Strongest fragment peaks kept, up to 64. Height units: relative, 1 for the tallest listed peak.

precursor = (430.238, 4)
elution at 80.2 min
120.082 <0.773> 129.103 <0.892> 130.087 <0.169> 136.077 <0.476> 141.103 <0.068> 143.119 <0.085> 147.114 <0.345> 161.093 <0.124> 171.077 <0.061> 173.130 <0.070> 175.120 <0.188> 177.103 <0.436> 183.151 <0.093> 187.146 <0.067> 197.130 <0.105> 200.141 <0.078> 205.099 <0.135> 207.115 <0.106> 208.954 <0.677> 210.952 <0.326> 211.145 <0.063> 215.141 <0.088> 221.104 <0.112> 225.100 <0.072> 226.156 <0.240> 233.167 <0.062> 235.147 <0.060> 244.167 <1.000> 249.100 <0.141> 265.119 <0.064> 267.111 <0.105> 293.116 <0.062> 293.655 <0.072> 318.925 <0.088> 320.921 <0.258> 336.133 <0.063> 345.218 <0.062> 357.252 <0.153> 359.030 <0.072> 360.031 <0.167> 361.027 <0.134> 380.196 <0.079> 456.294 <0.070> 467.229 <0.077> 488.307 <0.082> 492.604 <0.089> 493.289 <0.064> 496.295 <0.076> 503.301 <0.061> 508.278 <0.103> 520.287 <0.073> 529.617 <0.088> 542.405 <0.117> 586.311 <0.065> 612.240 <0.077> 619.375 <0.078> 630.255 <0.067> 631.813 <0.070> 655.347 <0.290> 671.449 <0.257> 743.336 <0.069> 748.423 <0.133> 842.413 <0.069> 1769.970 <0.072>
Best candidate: IEHSFEVKEYVLPK
Reliability: 99%
Modifications: none
Calculated monoisotopic mass: 1716.9087 Da
Matched intensity: 46%
Backbone bonds with an ion: 11 of 13
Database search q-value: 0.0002
Peak identities: y2 = 244.167 | y1-18 = 129.103 | immonium F = 120.082 | immonium Y = 136.077 | y1 = 147.114 | y2-18 = 226.156 | y1-17 = 130.087 | y3 = 357.252 | y6 = 748.423 | y12^3 = 492.604 | a2 = 215.141 | y8^2 = 488.307 | b3 = 380.196 | y5 = 619.375 | b4 = 467.229 | b10^2 = 631.813 | b7 = 842.413 | b6 = 743.336

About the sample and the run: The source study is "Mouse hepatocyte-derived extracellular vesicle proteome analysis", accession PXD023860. Biological source: Mus musculus. Experimental condition: strain: AML12; material: extracellular vesicles from hepatocyte conditioned medium; genotype: wild type; medium: serum-free medium; time: 48 h conditioning; extract: ultracentrifugation EV pellet. The peptides result from digestion with trypsin. Note that the instrument was Q Exactive.